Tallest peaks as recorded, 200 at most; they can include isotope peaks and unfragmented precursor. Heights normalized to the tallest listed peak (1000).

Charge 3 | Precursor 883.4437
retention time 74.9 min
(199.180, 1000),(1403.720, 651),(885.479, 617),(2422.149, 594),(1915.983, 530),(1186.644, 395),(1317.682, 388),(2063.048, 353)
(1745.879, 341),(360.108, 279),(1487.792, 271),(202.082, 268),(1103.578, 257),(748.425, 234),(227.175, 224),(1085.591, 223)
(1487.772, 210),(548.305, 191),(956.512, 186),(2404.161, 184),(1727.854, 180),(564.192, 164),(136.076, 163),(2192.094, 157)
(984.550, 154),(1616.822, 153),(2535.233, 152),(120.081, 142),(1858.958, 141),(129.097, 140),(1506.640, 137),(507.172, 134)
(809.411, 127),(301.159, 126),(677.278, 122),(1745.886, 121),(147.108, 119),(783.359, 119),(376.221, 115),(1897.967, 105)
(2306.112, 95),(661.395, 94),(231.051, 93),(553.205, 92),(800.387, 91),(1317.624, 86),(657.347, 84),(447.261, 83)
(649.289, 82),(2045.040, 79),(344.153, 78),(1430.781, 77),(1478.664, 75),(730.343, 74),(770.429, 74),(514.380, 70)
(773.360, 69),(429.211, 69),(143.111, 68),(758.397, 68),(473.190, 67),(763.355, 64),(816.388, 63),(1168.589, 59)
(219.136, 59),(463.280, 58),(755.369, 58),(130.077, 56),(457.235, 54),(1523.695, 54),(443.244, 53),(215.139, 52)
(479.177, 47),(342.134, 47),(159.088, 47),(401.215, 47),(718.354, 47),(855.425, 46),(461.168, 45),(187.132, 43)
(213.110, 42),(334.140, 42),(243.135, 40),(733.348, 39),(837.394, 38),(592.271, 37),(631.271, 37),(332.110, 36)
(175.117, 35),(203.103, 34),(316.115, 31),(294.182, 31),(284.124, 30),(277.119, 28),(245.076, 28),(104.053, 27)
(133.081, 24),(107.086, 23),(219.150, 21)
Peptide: IIN(deam)DEFGIEEGLMTTVHSITATQK
How sure: very high
Also possible: none close
Calculated mass: 2647.3051 Da
Order taken from the database: N3-D4, T22-K24
Identified fragments: 104.053 is immonium M | 120.081 is immonium F | 199.180 is a2 | 203.103 is int(TT) | 215.139 is int(IT) | 227.175 is b2 | 243.135 is int(IE) | 245.076 is int(DE) | 277.119 is int(EF) | 316.115 is int(EEG) | 334.140 is int(EFG) | 376.221 is y3 | 443.244 is y8 2+ | 447.261 is y4 | 457.235 is b4 | 473.190 is int(IN(deam)DE) | 507.172 is int(N(deam)DEF) | 548.305 is y5 | 661.395 is y6 | 733.348 is b6 | 748.425 is y7 | 885.479 is y8 | 984.550 is y9 | 1085.591 is y10 | 1186.644 is y11 | 1317.682 is y12 | 1430.781 is y13 | 1487.792 is y14 | 1616.822 is y15 | 1727.854 is y16-H2O | 1745.879 is y16 | 1858.958 is y17 | 1897.967 is y18-H2O | 1915.983 is y18 | 2045.040 is y19-H2O | 2063.048 is y19 | 2192.094 is y20 | 2404.161 is y22-H2O | 2422.149 is y22 | 2535.233 is y23

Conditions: For digestion, trypsin was used.